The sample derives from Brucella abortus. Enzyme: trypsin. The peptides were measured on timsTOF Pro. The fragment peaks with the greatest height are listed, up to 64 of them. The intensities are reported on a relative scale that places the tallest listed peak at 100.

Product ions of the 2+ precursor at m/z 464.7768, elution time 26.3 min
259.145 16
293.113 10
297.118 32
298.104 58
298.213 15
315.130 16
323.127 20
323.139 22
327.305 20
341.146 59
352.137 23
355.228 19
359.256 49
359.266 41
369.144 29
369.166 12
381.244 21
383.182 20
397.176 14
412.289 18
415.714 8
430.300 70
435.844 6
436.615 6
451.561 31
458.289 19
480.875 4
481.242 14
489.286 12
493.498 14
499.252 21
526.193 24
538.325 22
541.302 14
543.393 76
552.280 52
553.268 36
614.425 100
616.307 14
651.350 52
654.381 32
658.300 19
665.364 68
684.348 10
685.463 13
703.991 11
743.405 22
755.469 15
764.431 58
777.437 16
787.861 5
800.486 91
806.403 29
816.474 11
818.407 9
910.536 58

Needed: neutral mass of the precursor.
927.539 Da, i.e. (m/z − 1.00728) × 2.

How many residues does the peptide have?
Number of residues: 9.

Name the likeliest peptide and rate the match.
QDAAIALVK
Estimated probability: 99%

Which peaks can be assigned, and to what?
y3 +LVK = 359.266 | y4 +A = 430.300 | y5 +I = 543.393 | y6 +A = 614.425 | y7 +A = 685.463 | y8 +D = 800.486 | b3 +QDA = 315.130 | b5 +AI = 499.252 | b3-H2O = 297.118 | b3-NH3 = 298.104 | b4-NH3 = 369.144 | b5-H2O = 481.242 | b6-H2O = 552.280 | b6-NH3 = 553.268 | b7-H2O = 665.364 | b8-H2O = 764.431 | internal IAL = 298.213